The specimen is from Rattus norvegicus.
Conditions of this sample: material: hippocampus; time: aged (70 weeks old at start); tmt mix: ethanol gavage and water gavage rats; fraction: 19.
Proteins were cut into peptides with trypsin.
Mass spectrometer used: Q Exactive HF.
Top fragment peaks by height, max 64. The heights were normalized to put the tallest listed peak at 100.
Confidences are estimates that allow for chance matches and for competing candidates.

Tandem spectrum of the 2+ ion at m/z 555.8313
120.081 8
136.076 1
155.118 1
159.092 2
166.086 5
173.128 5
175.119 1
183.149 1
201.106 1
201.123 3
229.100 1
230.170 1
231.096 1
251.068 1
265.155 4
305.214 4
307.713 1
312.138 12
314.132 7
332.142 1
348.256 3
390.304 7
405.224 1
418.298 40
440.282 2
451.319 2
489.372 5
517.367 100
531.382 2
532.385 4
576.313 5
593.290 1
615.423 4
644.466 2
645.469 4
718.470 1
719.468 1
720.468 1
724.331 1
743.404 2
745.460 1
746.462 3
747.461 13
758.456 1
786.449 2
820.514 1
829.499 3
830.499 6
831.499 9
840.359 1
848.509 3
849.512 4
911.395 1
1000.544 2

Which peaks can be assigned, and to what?
y1 166.086, y2 265.155, b1 418.298, b2 517.367, b4 745.460, a1 390.304, a2 489.372, internal TV-28 173.128, internal PM-28 201.106, internal TV 201.123, internal PM 229.100, immonium F 120.081, whole tag 305.214

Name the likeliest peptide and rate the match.
[TMTpro]-LVPMTVF [probable]

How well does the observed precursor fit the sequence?
A theoretical m/z of 555.8312 puts the error at +0.1 ppm.

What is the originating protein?
Prolyl endopeptidase-like (Prepl, Q5HZA6), residues 454 to 460.

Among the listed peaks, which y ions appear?
y1 and y2.

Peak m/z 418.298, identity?
The peak at m/z 418.298 belongs to b1, i.e. the first residue (L), charge 1+.